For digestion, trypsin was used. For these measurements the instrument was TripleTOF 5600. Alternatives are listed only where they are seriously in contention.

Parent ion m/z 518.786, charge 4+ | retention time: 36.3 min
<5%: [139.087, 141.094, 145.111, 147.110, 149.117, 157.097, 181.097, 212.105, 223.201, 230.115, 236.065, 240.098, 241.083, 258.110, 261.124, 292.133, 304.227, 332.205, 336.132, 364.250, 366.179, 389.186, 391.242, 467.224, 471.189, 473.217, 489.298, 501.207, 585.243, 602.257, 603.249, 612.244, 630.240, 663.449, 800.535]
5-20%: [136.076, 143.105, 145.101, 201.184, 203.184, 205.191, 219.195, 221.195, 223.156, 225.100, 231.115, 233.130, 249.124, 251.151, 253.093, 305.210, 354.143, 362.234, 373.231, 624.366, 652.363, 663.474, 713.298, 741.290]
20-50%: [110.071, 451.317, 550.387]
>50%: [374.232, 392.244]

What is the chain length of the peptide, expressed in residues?
Number of residues: 12.

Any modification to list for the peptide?
Yes, the peptide carries an iTRAQ 8-plex tag on the N-terminus and an iTRAQ 8-plex tag on K12.

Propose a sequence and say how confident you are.
(itraq8)-SPYQEFTDHLVK(itraq8)
Confidence in the match: near certain

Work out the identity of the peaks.
b1 at 392.24, Imm-H at 110.07, y2 at 550.39, y1 at 451.32, whole tag at 305.21, Imm-Y at 136.08, y3 at 663.47, int TDH at 354.14, b3 at 652.36, a3 at 624.37, a1 at 364.25, int DHL at 366.18, int FTDH at 501.21, int TDH-H2O at 336.13, y4 at 800.54, b2 at 489.30, int TDHL at 467.22, int PYQ at 389.19

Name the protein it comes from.
Small ribosomal subunit protein uS5 (RPS2, A0ABI7WAC1), residues 280 to 291.

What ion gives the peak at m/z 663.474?
The ion observed at m/z 663.474 is y3. It represents the last 3 residues (LVK), charge 1+.

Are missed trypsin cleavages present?
Missed cleavages: none.